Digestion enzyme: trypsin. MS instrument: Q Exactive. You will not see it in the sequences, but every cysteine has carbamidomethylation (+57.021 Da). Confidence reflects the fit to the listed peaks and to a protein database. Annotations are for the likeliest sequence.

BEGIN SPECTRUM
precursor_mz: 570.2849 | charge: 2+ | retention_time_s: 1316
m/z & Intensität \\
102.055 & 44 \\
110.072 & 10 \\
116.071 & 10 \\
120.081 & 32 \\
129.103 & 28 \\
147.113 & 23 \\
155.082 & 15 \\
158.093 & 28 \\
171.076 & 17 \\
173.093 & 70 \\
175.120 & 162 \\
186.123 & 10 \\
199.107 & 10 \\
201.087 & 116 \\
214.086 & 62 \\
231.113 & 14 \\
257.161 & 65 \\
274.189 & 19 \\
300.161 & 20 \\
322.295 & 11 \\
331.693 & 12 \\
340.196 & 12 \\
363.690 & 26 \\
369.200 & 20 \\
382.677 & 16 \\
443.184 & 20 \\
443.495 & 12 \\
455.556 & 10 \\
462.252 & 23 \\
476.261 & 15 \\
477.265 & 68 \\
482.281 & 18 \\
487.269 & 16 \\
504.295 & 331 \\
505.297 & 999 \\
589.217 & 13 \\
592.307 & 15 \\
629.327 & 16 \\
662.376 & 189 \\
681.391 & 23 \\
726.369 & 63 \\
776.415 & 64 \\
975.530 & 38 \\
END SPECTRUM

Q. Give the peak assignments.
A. {"102.055": "immonium E", "110.072": "immonium H", "158.093": "y1-NH3", "173.093": "a2", "175.120": "y1", "201.087": "b2", "300.161": "b3", "331.693": "y6-CH4SO²⁺", "363.690": "y6²⁺", "369.200": "y3", "482.281": "y4", "629.327": "y5", "662.376": "y6-CH4SO", "726.369": "y6", "776.415": "y7-CH4SO"}

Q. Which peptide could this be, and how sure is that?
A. AEVNPM[Oxidation]LGHR 99%